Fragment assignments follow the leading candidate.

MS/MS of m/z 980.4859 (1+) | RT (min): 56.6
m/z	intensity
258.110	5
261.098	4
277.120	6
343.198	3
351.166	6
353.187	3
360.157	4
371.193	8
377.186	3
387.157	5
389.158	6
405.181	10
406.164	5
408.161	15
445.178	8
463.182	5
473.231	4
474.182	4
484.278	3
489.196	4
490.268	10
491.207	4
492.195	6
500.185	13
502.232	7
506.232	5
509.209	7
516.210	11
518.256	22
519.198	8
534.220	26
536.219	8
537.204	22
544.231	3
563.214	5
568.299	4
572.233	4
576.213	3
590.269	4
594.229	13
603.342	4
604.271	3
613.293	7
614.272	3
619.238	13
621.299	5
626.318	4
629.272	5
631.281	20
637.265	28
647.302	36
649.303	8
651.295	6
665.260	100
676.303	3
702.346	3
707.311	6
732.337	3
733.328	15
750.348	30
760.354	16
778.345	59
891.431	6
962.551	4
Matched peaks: internal-EGA at 258.110 | b2 at 261.098 | internal-EGAI at 371.193 | internal-FEGA at 405.181 | internal-EFE at 406.164 | b3 at 408.161 | internal-EFEG at 463.182 | a4 at 509.209 | b4-H2O at 519.198 | b4 at 537.204 | b5-H2O at 576.213 | b5 at 594.229 | a6 at 637.265 | b6 at 665.260 | a7 at 750.348 | b7-H2O at 760.354 | b7 at 778.345 | b8 at 891.431
Peptide candidates:
#1 MEFEGAIIA	0.99
PTMs: none | Chemical formula: C44H69N9O14S | Monoisotopic mass: 979.4685 Da | Intensity explained: 50% | Taxon: Homo sapiens | Order not shown by the fragments: M1-E2

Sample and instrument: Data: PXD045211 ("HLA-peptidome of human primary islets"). Organism: Homo sapiens. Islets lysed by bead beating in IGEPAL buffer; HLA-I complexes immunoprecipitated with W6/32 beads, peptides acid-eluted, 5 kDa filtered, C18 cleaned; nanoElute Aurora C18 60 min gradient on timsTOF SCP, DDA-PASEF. Enzyme: none (no digestion step). Acquired on timsTOF SCP.